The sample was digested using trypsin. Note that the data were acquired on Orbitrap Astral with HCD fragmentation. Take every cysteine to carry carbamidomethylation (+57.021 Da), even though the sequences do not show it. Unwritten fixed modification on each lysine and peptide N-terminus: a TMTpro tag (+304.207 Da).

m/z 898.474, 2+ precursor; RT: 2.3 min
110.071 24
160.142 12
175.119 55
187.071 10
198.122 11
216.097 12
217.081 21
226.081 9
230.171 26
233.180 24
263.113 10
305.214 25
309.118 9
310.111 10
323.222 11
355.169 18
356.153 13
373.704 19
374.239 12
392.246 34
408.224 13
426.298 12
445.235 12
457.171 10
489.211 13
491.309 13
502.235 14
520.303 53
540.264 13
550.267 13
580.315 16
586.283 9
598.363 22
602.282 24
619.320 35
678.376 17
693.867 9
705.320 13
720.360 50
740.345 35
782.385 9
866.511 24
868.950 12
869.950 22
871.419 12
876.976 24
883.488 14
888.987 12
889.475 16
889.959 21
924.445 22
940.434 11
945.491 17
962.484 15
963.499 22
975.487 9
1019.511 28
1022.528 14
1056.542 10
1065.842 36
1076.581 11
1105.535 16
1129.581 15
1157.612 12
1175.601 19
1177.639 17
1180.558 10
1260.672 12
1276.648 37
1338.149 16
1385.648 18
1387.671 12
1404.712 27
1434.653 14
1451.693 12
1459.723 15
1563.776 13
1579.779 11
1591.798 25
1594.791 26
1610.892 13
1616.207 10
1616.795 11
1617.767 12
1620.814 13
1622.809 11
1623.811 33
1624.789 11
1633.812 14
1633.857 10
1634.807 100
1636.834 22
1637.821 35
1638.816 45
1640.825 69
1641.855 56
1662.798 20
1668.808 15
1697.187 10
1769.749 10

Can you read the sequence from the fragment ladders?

Precursor m/z = 898.474, charge = 2+, neutral mass = 1794.933 Da.

Take water plus a proton (19.018) as the start and read the y series from the C-terminus:
y1 175.119: +156.101 = R
y 619.320: +444.201 = a gap, not read here
y 720.360: +101.040 = T
y 962.484: +242.124 = a gap that could be E + L/I
y 1019.511: +57.027 = G
y 1175.601: +156.090 = a gap that could be R, or G + V
y 1276.648: +101.047 = T
y 1404.712: +128.064 = Q
From the last y ion to the whole peptide (MH+): 391.23 = S with the terminal +304.21

Reading the b ions from the N-terminus, with a proton (1.007) as the start:
b1 392.246: +391.239 = S with the terminal +304.21
b2 520.303: +128.057 = Q
b4 678.376: +158.073 = a gap that could be A + S, or G + T
b 963.499: +285.123 = a gap, not read here
b 1076.581: +113.082 = L/I
b 1177.639: +101.058 = T

Across the two ladders, b 678.376 to the complement of y 1175.601: 57.03 = G
Across the two ladders, b 678.376 to the complement of y 1019.511: 99.06 = V
Across the two ladders, b 963.499 to the complement of y 962.484: 129.03 = E

What the steps support is SQTGVGELT<444.201>R; they leave the rest open. Read L as L or I.

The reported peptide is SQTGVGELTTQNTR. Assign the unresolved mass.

444.201: TQNT, 444.197 by calculation
Total: 1794.940 Da calculated, 1794.933 Da from the precursor.

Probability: 99%
Annotated peaks: 175.119 [y1] | 520.303 [b2] | 720.360 [y6] | 1276.648 [y12] | 619.320 [y5] | 392.246 [b1] | 1019.511 [y9] | 1404.712 [y13] | 305.214 [intact tag] | 602.282 [y5-NH3] | 963.499 [b7] | 889.959 [precursor-NH3^2+] | 1175.601 [y11] | 678.376 [b4] | 1177.639 [b9] | 945.491 [b7-H2O] | 889.475 [precursor-H2O^2+] | 962.484 [y8] | 408.224 [y7-H2O^2+] | 1387.671 [y13-NH3] | 1260.672 [b10-H2O] | 1076.581 [b8]